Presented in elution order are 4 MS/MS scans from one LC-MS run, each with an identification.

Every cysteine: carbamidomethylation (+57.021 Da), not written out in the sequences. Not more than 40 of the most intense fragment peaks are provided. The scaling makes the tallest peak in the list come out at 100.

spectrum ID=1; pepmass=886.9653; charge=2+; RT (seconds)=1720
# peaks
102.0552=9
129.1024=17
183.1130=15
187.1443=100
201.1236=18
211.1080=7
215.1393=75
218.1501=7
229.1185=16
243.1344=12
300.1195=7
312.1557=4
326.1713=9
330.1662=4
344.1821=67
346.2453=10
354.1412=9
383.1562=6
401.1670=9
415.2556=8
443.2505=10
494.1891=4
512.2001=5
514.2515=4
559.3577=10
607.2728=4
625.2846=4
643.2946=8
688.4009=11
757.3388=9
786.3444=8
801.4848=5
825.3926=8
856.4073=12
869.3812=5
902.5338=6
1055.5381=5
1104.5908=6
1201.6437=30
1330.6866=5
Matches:
  TLEVEPSDTIENVKAK, probability 99%
Bonds covered: 11 of 15
Residues the ladder does not order: T1-L2, S7-D8, N12-V13, A15-K16
Peaks accounted for: 218.15 -> y2, 346.25 -> y3, 559.36 -> y5, 688.40 -> y6, 801.48 -> y7, 902.53 -> y8, 1104.59 -> y10, 1201.64 -> y11, 1330.69 -> y12, 215.14 -> b2, 344.18 -> b3, 443.25 -> b4, 129.10 -> y1-H2O, 201.12 -> y2-NH3, 326.17 -> b3-H2O, 187.14 -> a2, 415.26 -> a4, 211.11 -> internal-EV-H2O, 229.12 -> internal-EV, 243.13 -> internal-LE, 300.12 -> internal-PSD, 312.16 -> internal-DTI-H2O, 330.17 -> internal-DTI, 401.17 -> internal-PSDT, 514.25 -> internal-PSDTI, 643.29 -> internal-PSDTIE, 102.06 -> imm(E)

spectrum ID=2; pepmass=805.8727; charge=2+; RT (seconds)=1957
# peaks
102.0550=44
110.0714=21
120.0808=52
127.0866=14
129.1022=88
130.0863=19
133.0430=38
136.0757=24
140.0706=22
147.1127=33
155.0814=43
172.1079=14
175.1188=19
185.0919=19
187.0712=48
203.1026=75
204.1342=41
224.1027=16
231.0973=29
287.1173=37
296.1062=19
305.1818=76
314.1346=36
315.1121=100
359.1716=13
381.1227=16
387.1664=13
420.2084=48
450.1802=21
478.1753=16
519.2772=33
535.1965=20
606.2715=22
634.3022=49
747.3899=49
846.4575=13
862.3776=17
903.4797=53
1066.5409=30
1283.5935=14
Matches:
  TEPGCYGVIDVDTGK, probability 99%
Bonds covered: 12 of 14
Protein: Xaa-Pro dipeptidase (PEPD, P12955)
Residues the ladder does not order: T1-E2, G4-C5
Peaks accounted for: 147.11 -> y1, 204.13 -> y2, 305.18 -> y3, 420.21 -> y4, 519.28 -> y5, 634.30 -> y6, 747.39 -> y7, 846.46 -> y8, 903.48 -> y9, 1066.54 -> y10, 1283.59 -> y12, 231.10 -> b2, 129.10 -> y1-H2O, 130.09 -> y1-NH3, 203.10 -> a2, 127.09 -> internal-PG-CO, 155.08 -> internal-PG, 315.11 -> internal-PGC, 381.12 -> internal-GCY, 478.18 -> internal-PGCY, 535.20 -> internal-PGCYG, 102.06 -> imm(E), 133.04 -> imm(C(cam)), 136.08 -> imm(Y)

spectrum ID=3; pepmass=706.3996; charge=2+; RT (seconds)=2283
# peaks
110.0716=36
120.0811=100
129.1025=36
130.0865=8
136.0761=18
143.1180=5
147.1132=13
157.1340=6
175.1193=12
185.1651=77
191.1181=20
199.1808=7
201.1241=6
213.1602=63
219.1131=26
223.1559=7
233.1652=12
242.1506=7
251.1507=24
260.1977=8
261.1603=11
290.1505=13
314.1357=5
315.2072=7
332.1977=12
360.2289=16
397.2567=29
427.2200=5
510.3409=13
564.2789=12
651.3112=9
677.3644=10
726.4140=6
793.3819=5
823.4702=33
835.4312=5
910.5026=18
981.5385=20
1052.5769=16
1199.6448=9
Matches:
  VLFAASPSELHLK, probability 99%
Bonds covered: 10 of 12
Protein: RNA 3'-terminal phosphate cyclase (RTCA, O00442)
Residues the ladder does not order: V1-L2, S8-E9
Peaks accounted for: 147.11 -> y1, 260.20 -> y2, 397.26 -> y3, 510.34 -> y4, 726.41 -> y6, 823.47 -> y7, 910.50 -> y8, 981.54 -> y9, 1052.58 -> y10, 1199.64 -> y11, 213.16 -> b2, 360.23 -> b3, 129.10 -> y1-H2O, 130.09 -> y1-NH3, 185.17 -> a2, 191.12 -> internal-FA-CO, 219.11 -> internal-FA, 223.16 -> internal-LH-CO, 233.17 -> internal-LF-CO, 251.15 -> internal-LH, 261.16 -> internal-LF, 290.15 -> internal-FAA, 314.14 -> internal-PSE, 332.20 -> internal-LFA, 427.22 -> internal-PSEL, 564.28 -> internal-PSELH, 677.36 -> internal-PSELHL, 110.07 -> imm(H), 120.08 -> imm(F)

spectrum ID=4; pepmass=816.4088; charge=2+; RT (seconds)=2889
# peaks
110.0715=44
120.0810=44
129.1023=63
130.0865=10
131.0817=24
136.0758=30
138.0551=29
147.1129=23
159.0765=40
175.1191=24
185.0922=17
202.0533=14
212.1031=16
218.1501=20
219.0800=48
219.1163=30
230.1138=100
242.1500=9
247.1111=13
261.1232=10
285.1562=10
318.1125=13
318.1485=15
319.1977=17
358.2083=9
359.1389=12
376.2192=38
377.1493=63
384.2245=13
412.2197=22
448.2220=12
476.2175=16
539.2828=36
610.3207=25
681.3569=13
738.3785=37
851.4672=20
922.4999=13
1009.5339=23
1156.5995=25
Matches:
  SAAM[Oxidation]VFSALGAAYGTAK, probability 99%
Bonds covered: 15 of 16
Protein: V-type proton ATPase 16 kDa proteolipid subunit c (ATP6V0C, P27449)
Residues the ladder does not order: S1-A2
Peaks accounted for: 147.11 -> y1, 218.15 -> y2, 319.20 -> y3, 376.22 -> y4, 539.28 -> y5, 610.32 -> y6, 681.36 -> y7, 738.38 -> y8, 851.47 -> y9, 922.50 -> y10, 1009.53 -> y11, 1156.60 -> y12, 159.08 -> b2, 230.11 -> b3, 377.15 -> b4, 476.22 -> b5, 129.10 -> y1-H2O, 130.09 -> y1-NH3, 358.21 -> y4-H2O, 212.10 -> b3-H2O, 359.14 -> b4-H2O, 412.22 -> b5-CH4SO, 131.08 -> a2, 448.22 -> a5, 219.08 -> internal-AM[Oxidation], 219.12 -> internal-M[Oxidation]V-CO, 242.15 -> internal-ALG, 247.11 -> internal-M[Oxidation]V, 318.15 -> internal-AM[Oxidation]V, 120.08 -> imm(F), 136.08 -> imm(Y)

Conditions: organism=Homo sapiens. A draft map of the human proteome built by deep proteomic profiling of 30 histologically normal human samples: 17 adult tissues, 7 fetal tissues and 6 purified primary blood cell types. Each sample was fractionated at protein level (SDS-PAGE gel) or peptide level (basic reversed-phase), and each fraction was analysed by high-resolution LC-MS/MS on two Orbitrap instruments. Conditions of this sample: clinical group: histologically normal; time: adult; material: B cells; extract: basic reversed-phase peptide fractionation; method: basic reversed-phase fractionation, LTQ Orbitrap Velos; fraction: 17. Ion dissociation was performed by HCD.